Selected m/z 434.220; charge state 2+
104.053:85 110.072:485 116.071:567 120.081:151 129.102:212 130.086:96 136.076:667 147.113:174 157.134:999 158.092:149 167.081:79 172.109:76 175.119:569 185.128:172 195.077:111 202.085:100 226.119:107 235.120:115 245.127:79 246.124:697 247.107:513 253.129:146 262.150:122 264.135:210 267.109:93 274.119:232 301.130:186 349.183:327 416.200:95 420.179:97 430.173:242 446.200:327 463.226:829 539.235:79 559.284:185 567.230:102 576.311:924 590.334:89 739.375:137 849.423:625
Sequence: QYLNSSR (prob. 99%)
Modifications: none | Intensity explained: 42% | Bond coverage: 6 of 6 | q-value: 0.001 | Source protein: Methylthioribose-1-phosphate isomerase (mtnA, O31662) | Order not shown by the fragments: none
Matched peaks:
104.053 85 unknown
110.072 485 unknown
116.071 567 unknown
120.081 151 unknown
129.102 212 unknown
130.086 96 unknown
136.076 667 immonium Y
147.113 174 unknown
157.134 999 unknown
158.092 149 y1-NH3
167.081 79 unknown
172.109 76 unknown
175.119 569 y1
185.128 172 unknown
195.077 111 unknown
202.085 100 unknown
226.119 107 unknown
235.120 115 unknown
245.127 79 y2-NH3
246.124 697 unknown
247.107 513 unknown
253.129 146 unknown
262.150 122 y2
264.135 210 a2
267.109 93 unknown
274.119 232 b2-H2O
301.130 186 unknown
349.183 327 y3
416.200 95 unknown
420.179 97 unknown
430.173 242 unknown
446.200 327 y4-NH3
463.226 829 y4
539.235 79 unknown
559.284 185 y5-NH3
567.230 102 unknown
576.311 924 y5
590.334 89 unknown
739.375 137 y6
849.423 625 unknown

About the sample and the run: Taxonomy: Bacillus subtilis subsp. subtilis str. 168. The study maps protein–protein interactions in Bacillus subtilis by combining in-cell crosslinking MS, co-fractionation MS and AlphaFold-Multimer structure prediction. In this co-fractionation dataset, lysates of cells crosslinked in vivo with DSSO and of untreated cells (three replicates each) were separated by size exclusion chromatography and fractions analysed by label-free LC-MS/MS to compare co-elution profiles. Experimental condition: strain: 168. The peptides come from proteins digested with trypsin. The instrument in this experiment was Q Exactive.